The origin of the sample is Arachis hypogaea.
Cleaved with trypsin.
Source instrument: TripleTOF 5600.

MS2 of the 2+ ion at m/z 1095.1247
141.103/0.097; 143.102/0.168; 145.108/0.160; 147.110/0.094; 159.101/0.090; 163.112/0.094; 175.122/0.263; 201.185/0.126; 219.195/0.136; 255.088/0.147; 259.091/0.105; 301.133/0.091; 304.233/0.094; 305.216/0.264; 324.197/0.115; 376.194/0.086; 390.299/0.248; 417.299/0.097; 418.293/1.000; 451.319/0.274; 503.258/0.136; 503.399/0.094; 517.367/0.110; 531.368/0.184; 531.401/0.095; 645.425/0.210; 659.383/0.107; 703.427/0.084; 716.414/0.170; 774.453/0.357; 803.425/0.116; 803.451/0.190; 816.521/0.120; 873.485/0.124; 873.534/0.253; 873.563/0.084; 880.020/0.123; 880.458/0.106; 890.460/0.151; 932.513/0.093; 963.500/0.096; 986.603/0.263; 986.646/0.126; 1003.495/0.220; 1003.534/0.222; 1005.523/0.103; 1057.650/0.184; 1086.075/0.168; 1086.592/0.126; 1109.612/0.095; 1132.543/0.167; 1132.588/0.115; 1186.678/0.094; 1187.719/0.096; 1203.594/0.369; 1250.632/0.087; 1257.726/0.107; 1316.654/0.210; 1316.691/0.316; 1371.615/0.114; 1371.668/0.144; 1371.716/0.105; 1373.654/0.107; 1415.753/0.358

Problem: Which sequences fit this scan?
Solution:
1) [+304.2054]-LINEVLAEAESGGSGIVAR 99%

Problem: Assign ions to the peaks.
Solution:
  418.293 b1
  1203.594 y13
  1415.753 y15
  774.453 b4
  1316.691 y14
  986.603 b6
  175.122 y1
  873.534 b5
  390.299 a1
  1003.534 y11
  645.425 b3
  1057.650 b7
  716.414 y8
  1132.543 y12
  1086.592 parent-NH3^2+
  803.425 y9
  659.383 y7
  1257.726 b9
  1186.678 b8

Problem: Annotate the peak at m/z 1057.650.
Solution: You are looking at b7 at m/z 1057.650, which corresponds to the first 7 residues (LINEVLA), charge 1+.

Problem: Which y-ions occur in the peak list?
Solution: y1, y7, y8, y9, y11, y12, y13, y14 and y15.

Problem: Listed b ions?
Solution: b1, b3, b4, b5, b6, b7, b8 and b9.